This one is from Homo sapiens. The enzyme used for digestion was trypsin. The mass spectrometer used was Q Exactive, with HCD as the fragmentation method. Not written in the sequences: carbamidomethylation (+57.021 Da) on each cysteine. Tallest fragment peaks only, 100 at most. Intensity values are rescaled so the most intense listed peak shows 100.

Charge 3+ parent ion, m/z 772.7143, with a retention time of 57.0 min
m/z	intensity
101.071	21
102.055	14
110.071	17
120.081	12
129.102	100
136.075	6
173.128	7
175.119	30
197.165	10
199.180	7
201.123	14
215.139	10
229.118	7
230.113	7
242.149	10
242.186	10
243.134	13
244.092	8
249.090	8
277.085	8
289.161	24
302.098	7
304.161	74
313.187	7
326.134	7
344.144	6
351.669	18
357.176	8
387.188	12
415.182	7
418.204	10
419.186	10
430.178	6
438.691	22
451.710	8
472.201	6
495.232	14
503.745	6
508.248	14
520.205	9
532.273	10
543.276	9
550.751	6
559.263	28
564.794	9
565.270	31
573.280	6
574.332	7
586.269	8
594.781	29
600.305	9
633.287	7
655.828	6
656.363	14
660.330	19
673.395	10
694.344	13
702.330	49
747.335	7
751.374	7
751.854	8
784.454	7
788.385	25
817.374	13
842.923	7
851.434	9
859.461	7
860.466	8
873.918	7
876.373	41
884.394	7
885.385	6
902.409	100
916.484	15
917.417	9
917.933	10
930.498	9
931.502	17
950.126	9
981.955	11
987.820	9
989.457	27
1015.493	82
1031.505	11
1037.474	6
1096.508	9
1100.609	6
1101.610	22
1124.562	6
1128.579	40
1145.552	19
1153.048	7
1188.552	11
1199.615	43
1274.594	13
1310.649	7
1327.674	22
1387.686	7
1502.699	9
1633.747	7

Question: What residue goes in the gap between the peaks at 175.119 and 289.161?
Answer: The spacing comes out at 114.042. That corresponds to asparagine (N), residue mass 114.043.

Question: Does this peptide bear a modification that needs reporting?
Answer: Yes, as follows: oxidation on M1.

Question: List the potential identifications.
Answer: M[+15.9949]EKDLNELQALIEAHFENR [firm]

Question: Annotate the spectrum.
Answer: 101.07 is Q immonium; 102.06 is E immonium; 110.07 is H immonium; 120.08 is F immonium; 175.12 is y1; 201.12 is internal DL-CO; 215.14 is internal EL-CO; 229.12 is internal DL; 242.15 is internal LQ; 243.13 is internal EL; 244.09 is internal NE; 249.09 is a2; 277.09 is b2; 289.16 is y2; 313.19 is internal LQA; 351.67 is y5^2; 357.18 is internal LNE; 387.19 is y6^2; 418.20 is y3; 430.18 is b7-NH3^2; 438.69 is b7^2; 451.71 is y7^2; 472.20 is internal DLNE; 495.23 is b8^2; 508.25 is y8^2; 520.21 is b4; 550.75 is b9-NH3^2; 559.26 is b9^2; 564.79 is y9^2; 565.27 is y4; 586.27 is b10-NH3^2; 594.78 is b10^2; 600.31 is y10^2; 633.29 is b5; 655.83 is y11-NH3^2; 702.33 is y5; 747.34 is b6; 876.37 is b7; 884.39 is y7-H2O; 885.39 is y7-NH3; 902.41 is y7; 989.46 is b8; 1015.49 is y8; 1124.56 is b10-CH4SO; 1128.58 is y9; 1188.55 is b10; 1199.62 is y10; 1310.65 is y11-NH3; 1327.67 is y11

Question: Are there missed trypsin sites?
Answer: The chain stayed uncut after K3, which makes 1.

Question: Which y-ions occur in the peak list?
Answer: y1, y2, y3, y4, y5, y6, y7, y8, y9, y10 and y11.

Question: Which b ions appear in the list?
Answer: b2, b4, b5, b6, b7, b8, b9 and b10.